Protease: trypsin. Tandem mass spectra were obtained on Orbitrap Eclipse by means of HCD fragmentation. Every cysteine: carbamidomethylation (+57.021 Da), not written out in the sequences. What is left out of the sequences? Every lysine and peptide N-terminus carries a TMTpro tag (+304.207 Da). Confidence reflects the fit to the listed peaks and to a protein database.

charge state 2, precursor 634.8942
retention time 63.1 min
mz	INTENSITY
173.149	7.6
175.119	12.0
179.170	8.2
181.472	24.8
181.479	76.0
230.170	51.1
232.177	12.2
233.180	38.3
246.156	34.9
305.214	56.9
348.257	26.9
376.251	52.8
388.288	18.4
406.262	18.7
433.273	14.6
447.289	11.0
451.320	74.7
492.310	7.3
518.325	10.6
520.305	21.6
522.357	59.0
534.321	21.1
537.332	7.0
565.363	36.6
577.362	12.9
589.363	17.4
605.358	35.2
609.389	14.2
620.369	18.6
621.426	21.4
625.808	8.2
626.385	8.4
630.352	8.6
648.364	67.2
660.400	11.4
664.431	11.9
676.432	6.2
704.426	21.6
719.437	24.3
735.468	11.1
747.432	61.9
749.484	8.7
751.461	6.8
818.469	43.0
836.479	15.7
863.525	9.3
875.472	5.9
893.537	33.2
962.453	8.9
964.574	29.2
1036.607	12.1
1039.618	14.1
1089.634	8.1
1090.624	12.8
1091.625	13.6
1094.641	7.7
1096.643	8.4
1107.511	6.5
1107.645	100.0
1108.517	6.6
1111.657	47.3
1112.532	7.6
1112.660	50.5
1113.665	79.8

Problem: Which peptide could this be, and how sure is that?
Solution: AAAAASAK
P(correct): 99%

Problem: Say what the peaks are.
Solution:
mz,ion
305.21,cleaved tag
348.26,a1
376.25,b1
447.29,b2
451.32,y1
518.33,b3
522.36,y2
589.36,b4
609.39,y3
626.39,parent-NH3^2+
660.40,b5
719.44,a6
747.43,b6
751.46,y5
818.47,b7
893.54,y7